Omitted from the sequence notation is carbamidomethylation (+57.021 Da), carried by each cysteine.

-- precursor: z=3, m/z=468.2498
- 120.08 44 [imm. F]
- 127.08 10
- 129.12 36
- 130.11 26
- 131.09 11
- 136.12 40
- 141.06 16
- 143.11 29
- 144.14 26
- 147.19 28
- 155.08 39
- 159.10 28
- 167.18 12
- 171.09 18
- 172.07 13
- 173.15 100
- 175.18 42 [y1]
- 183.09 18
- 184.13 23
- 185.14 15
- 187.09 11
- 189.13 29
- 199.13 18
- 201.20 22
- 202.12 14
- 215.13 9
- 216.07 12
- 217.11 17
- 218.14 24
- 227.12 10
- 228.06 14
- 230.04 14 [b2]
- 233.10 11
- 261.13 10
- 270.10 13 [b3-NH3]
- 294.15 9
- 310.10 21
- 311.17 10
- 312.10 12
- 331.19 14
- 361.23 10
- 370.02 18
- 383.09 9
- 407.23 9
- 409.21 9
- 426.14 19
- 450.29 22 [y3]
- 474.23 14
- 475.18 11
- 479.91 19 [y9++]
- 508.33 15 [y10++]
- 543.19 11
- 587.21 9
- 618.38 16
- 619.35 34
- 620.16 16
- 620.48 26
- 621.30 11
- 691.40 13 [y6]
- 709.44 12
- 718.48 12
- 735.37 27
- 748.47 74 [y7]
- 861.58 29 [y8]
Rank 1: NDGTGPLGAGIFKR (confidence 99%)
Formula: C61H99N19O19; Precursor mass error: -6.3 ppm; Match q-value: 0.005; From protein: Uncharacterized protein (AB1Y20_011128, A0AB34IKY5); Protein positions: 167-180; Protein's organism: Prymnesium parvum

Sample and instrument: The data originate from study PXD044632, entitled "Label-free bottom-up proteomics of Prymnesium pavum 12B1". Sample origin: Prymnesium parvum. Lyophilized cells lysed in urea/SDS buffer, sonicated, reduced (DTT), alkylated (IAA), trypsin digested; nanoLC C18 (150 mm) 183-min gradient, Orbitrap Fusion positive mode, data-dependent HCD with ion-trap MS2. Cleaved with trypsin. Note that the data were acquired on Orbitrap Fusion with HCD fragmentation. Fragment tolerance: 0.5 m/z.